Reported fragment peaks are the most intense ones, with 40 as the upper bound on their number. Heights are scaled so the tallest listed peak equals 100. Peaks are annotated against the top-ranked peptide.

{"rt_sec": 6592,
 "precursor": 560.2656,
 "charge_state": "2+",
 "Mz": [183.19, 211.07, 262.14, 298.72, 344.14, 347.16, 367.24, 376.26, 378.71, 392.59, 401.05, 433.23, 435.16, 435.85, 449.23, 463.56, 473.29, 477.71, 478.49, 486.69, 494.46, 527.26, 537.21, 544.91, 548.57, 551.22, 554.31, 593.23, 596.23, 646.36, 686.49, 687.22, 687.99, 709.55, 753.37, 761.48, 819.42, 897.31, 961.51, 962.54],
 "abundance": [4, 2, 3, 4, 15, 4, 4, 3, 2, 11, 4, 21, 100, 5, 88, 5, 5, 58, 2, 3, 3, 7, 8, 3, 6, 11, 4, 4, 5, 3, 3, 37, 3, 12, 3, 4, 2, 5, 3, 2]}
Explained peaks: 433.23 [y4], 593.23 [y5], 753.37 [y6], 367.24 [b1], 527.26 [b2], 687.22 [b3], 392.59 [b4^2], 897.31 [b5], 449.23 [b5^2], 477.71 [b6^2], 551.22 [precursor-H2O^2]
Top candidate: (+229.16)-HC(+57.02)C(+57.02)PIGF
Estimated confidence: 0.99
Alternative assignments: -
Modifications: a TMT 6/10/11-plex tag on the N-terminus, carbamidomethylation on C2 and carbamidomethylation on C3
Theoretical neutral mass: 1118.5204 Da
Mass error: -3.4 ppm
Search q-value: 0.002
Observed mass: 1118.517 Da

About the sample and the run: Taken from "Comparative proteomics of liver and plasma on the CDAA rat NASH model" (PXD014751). Derived from Rattus norvegicus. Sample conditions: strain: Han Wistar (RjHan:WI); time: 12 weeks on diet; diet: CDAA and CSAA animals mixed in one TMT plex. The digesting enzyme was trypsin. Mass spectrometer: Orbitrap Fusion Lumos. Fragmentation method: CID. Fragment tolerance: 0.5 m/z.